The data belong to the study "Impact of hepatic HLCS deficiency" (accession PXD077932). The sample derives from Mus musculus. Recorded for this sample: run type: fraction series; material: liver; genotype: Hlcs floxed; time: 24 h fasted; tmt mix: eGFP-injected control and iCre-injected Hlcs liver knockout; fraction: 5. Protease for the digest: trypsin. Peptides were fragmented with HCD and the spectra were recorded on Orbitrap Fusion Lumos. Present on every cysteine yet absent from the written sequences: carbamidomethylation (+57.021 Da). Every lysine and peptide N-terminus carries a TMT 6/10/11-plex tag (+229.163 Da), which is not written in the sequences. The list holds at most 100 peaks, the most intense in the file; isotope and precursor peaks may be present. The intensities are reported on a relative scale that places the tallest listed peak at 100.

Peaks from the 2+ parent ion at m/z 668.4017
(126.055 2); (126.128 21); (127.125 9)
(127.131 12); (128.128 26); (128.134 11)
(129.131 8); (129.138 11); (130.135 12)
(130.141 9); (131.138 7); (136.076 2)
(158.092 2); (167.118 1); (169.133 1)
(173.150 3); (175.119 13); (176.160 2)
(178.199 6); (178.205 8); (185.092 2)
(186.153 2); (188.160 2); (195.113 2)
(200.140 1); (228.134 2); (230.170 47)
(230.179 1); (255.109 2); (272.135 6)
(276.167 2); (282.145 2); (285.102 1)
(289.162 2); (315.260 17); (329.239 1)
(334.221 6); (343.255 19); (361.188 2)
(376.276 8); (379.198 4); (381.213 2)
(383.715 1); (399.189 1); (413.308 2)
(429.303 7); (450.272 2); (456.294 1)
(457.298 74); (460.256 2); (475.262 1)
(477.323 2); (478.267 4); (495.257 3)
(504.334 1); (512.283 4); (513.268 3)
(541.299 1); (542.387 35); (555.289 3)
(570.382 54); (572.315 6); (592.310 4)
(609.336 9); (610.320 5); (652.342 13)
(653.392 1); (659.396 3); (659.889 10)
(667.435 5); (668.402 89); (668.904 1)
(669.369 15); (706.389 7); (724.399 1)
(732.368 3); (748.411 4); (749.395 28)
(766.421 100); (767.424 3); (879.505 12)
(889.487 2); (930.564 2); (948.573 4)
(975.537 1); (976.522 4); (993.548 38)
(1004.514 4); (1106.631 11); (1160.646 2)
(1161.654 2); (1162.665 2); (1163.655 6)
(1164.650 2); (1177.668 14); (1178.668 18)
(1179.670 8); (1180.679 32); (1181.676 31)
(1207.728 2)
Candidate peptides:
1) INIPPPSVNR [0.99]
Elemental formula: C57[13C]4H103N16[15N]O16
Calculated mass: 1334.7873 Da
Precursor error: +1.1 ppm
Matched intensity: 75%
Backbone bonds with an ion: 8 of 9
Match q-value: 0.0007
Source protein: Vigilin (Hdlbp, Q8VDJ3)
Protein's organism: Mus musculus
Fragment matches: tag reporter 126.128, tag reporter 127.125, tag reporter 127.131, tag reporter 128.128, tag reporter 128.134, tag reporter 129.131, tag reporter 129.138, tag reporter 130.135, tag reporter 130.141, tag reporter 131.138, y(1)-NH3 158.092, internal PP-CO 167.118, y(1) 175.119, internal PS 185.092, internal PP 195.113, internal NI-CO 200.140, internal NI 228.134, intact tag 230.170, y(2)-NH3 272.135, internal PPS 282.145, y(2) 289.162, a(1) 315.260, b(1) 343.255, internal PPPS 379.198, internal PPSV 381.213, y(7)^2+ 383.715, a(2) 429.303, b(2) 457.298, y(4) 475.262, internal PPPSV 478.267, internal PPSVN 495.257, a(3) 542.387, y(5)-NH3 555.289, b(3) 570.382, y(5) 572.315, internal PPPSVN 592.310, y(6)-NH3 652.342, precursor-H2O^2+ 659.396, precursor-NH3^2+ 659.889, precursor^2+ 668.402, precursor^2+ 13C 668.904, y(7)-H2O 748.411, y(7)-NH3 749.395, y(7) 766.421, y(7) 13C 767.424, y(8) 879.505, b(7)-H2O 930.564, b(7) 948.573, y(9)-H2O 975.537, y(9)-NH3 976.522, y(9) 993.548